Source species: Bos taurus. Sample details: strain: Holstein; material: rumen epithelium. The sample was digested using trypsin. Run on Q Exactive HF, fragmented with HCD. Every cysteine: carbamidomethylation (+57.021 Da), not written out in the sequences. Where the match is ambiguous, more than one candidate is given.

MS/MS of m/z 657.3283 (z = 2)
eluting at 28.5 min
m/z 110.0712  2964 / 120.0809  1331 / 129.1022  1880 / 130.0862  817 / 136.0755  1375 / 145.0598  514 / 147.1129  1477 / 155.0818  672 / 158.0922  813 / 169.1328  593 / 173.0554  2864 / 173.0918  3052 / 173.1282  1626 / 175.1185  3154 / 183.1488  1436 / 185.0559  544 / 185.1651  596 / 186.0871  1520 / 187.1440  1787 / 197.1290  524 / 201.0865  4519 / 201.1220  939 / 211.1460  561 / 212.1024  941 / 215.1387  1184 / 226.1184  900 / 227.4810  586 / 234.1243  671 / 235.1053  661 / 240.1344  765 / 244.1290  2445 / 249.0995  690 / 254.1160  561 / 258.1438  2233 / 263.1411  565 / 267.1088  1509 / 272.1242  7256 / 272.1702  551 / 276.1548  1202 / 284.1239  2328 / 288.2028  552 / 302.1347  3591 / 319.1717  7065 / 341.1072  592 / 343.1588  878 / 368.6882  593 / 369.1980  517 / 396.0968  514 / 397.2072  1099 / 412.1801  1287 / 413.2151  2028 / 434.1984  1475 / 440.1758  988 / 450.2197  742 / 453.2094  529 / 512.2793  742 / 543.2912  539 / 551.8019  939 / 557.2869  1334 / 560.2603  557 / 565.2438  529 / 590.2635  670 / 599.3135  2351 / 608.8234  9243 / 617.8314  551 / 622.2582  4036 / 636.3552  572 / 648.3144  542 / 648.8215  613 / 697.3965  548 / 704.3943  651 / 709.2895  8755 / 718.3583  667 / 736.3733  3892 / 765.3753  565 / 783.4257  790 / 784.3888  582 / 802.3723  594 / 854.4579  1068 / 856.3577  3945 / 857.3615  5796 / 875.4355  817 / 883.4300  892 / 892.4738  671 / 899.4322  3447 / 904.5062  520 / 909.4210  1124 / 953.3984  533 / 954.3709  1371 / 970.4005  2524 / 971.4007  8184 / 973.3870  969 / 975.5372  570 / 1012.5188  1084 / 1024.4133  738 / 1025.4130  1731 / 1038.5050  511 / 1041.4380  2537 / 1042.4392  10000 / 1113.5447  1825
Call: AETLYHSVHEK
Assignment confidence: firm
Mods: none | Intensity explained: 27% | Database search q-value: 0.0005 | Protein match: Persulfide dioxygenase ETHE1, mitochondrial (ETHE1, Q3T094) | Organism: Bos taurus | Specificity: one end was not made by the enzyme
Fragment ions:
201.09	b(2)+
736.37	y(6)+
302.13	b(3)+
899.43	y(7)+
173.09	a(2)+
110.07	imm. H
599.31	y(5)+
284.12	b(3)-H2O+
258.14	y(2)-H2O+
413.22	y(3)+
129.10	y(1)-H2O+
147.11	y(1)+
136.08	imm. Y
557.29	y(9)++
276.15	y(2)+
397.21	b(4)-H2O+
1012.52	y(8)+
883.43	b(8)-H2O+
130.09	y(1)-NH3+
450.22	y(7)++
512.28	y(4)+
718.36	y(6)-H2O+
648.82	p-NH3++
802.37	b(7)+
368.69	y(6)++
648.31	p-H2O++
453.21	internal-SVHE
1038.51	b(9)+